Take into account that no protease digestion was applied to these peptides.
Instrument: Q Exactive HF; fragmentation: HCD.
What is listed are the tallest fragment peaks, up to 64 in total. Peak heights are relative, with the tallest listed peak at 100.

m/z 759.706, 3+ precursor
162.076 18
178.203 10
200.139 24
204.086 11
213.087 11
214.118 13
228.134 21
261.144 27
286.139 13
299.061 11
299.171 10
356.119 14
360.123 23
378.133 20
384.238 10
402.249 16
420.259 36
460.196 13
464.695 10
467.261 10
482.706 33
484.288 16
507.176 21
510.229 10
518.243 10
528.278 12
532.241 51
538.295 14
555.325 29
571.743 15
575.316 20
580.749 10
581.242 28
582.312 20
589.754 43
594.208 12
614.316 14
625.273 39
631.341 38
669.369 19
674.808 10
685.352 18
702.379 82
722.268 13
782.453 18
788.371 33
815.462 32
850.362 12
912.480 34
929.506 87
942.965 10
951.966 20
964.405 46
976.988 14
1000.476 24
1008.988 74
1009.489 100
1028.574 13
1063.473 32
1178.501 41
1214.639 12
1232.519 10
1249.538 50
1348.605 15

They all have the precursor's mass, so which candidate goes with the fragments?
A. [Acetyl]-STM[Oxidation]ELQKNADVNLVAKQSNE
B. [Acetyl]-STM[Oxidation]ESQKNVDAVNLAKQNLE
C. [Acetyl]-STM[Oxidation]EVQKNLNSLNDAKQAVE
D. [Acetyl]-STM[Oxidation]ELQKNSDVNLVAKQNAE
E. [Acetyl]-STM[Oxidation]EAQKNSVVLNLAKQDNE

B. Count of matched b and y ions: 2 for A, 25 for B, 2 for C, 2 for D and 2 for E.

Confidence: 0.99
Fragment assignments: 261.144 = y2+ +LE, 631.341 = y5+ +KQN, 702.379 = y6+ +A, 815.462 = y7+ +L, 929.506 = y8+ +N, 1028.574 = y9+ +V, 1214.639 = y11+ +DA, 378.133 = b3+ +[Acetyl]-STM[Oxidation], 507.176 = b4+ +E, 594.208 = b5+ +S, 722.268 = b6+ +Q, 850.362 = b7+ +K, 964.405 = b8+ +N, 482.706 = b8++, 1063.473 = b9+ +V, 532.241 = b9++, 1178.501 = b10+ +D, 589.754 = b10++, 1249.538 = b11+ +A, 625.273 = b11++, 1348.605 = b12+ +V, 674.808 = b12++, 788.371 = b14++ +NL, 951.966 = b17++ +AKQ, 1008.988 = b18++ +N, 614.316 = y5-NH3+, 685.352 = y6-NH3+, 912.480 = y8-NH3+, 213.087 = b2-H2O+, 360.123 = b3-H2O+, 580.749 = b10-H2O++, 581.242 = b10-NH3++, 1232.519 = b11-NH3+, 942.965 = b17-H2O++, 1000.476 = b18-NH3++, 200.139 = int. AK, 214.118 = int. NV, 228.134 = int. NL, 286.139 = int. VDA, 299.171 = int. NLA, 484.288 = int. KQNL, 1009.489 = b18++ iso1